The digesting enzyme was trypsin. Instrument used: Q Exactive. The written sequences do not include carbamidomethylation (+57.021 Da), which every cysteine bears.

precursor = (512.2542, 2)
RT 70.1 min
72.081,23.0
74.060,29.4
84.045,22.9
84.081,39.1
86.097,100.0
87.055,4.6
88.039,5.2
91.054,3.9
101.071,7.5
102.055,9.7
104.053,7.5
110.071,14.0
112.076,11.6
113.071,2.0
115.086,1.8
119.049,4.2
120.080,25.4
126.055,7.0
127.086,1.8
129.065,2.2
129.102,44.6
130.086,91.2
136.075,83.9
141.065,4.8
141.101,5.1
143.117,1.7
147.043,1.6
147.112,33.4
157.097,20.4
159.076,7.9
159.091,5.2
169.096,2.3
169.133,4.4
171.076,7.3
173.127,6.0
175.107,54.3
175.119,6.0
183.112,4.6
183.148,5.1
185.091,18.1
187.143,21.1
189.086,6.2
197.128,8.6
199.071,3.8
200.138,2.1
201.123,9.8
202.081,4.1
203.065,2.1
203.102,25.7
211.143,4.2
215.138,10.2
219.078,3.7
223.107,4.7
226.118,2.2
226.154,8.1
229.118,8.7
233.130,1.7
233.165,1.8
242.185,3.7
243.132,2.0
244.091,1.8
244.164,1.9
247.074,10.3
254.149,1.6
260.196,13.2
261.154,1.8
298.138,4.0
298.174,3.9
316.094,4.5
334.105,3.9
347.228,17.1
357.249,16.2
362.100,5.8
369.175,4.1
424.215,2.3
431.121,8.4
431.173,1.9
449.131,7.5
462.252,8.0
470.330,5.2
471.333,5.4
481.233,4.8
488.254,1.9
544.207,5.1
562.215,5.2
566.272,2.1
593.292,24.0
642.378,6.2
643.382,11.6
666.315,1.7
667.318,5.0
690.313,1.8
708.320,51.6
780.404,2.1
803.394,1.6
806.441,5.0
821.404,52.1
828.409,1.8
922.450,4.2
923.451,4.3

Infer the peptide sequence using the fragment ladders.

Precursor m/z 512.2542, charge 2+, neutral mass 1022.494 Da.

The y-ion series, read from the C-terminus, with a start of 19.018 (water plus a proton):
y1 147.112: +128.094 = K
y2 260.196: +113.084 = L/I
y3 347.228: +87.032 = S
y4 462.252: +115.024 = D
y5 593.292: +131.040 = M
y6 708.320: +115.028 = D
y7 821.404: +113.084 = L/I
y8 922.450: +101.046 = T
End of the y ladder to MH+: 101.05 = T

The spectrum matches TTLDMDSLK, whose calculated mass is 1022.495 Da. The steps do not tell L from I, so the letters chosen there are not shown by the ladders.

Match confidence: 0.99
Marked peaks: 86.097 L/I immonium; 130.086 y1-NH3; 175.107 a2; 821.404 y7; 708.320 y6; 129.102 y1-H2O; 84.081 K-NH3 immonium; 147.112 y1; 74.060 a1; 203.102 b2; 593.292 y5; 187.143 int TL-CO; 185.091 b2-H2O; 347.228 y3; 260.196 y2; 247.074 int DM; 215.138 int TL; 201.123 int SL; 229.118 int LD; 197.128 int TL-H2O; 462.252 y4; 104.053 M immonium; 449.131 int DMDS; 173.127 int SL-CO; 362.100 int DMD; 88.039 D immonium; 183.112 int SL-H2O; 316.094 int MDS-H2O; 923.451 y8+i; 922.450 y8; 298.174 b3-H2O; 334.105 int MDS; 219.078 int DM-CO; 242.185 y2-H2O; 203.065 int DS; 690.313 y6-H2O; 803.394 y7-H2O